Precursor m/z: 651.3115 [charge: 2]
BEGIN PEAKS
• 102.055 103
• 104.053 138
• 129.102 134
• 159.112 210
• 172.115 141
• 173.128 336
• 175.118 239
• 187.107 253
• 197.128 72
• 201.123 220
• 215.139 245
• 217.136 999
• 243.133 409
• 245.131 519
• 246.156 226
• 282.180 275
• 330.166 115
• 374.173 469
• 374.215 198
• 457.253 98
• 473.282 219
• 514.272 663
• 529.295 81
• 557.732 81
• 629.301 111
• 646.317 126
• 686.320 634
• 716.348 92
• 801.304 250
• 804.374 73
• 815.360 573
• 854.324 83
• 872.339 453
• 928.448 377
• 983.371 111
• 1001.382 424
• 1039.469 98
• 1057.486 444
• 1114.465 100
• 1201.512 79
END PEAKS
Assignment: MLELEGN[Deamidated]GPANR
Match probability: 0.99
Calculated mass: 1300.6082 Da; Matched intensity: 58%; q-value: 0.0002; Neutral mass: 1300.608 Da
Explained peaks:
mz,ion
175.12,y1
457.25,y4
514.27,y5
629.30,y6
686.32,y7
815.36,y8
928.45,y9
1057.49,y10
245.13,b2
374.17,b3
1039.47,y10-H2O
217.14,a2
215.14,internal LE-CO
243.13,internal LE
102.06,imm(E)
104.05,imm(M)

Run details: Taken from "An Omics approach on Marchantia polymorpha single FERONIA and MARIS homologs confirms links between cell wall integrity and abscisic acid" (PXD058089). Species of origin: Marchantia polymorpha. Recorded for this sample: run type: fraction series; material: thallus with rhizoids; pooled conditions: Tak-1, Tak-2, Mpfer-1, Mpmri-1; extract: strong cation exchange fractionation; fraction: SCX fraction 6. The sample was digested using trypsin. Instrument: Q Exactive Plus; fragmentation: HCD.